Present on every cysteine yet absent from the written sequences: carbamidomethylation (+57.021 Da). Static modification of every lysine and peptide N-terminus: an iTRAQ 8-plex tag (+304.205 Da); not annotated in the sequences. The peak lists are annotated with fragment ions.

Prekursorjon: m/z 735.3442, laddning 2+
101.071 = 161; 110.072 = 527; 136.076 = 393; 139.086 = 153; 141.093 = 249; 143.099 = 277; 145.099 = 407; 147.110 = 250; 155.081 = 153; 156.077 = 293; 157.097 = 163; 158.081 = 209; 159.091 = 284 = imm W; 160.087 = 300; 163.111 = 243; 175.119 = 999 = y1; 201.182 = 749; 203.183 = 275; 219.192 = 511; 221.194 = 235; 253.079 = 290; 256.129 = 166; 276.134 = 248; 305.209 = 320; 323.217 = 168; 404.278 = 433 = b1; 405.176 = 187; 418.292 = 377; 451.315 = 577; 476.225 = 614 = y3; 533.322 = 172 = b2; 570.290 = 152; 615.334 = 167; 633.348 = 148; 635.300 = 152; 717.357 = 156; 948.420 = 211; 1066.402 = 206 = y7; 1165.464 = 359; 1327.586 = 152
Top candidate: VECWDWDR (prob. 95%)
Mods: only the fixed ones; Calculated mass: 1468.6712 Da; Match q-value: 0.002; Measured neutral mass: 1468.674 Da; Specificity: one end was not made by the enzyme

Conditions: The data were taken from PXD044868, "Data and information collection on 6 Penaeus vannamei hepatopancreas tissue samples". Species of origin: Penaeus vannamei. Experimental condition: material: hepatopancreas; treatment: white spot syndrome virus infection; time: 12 h post infection. Protein digestion was performed with trypsin. Spectra from Q Exactive HF.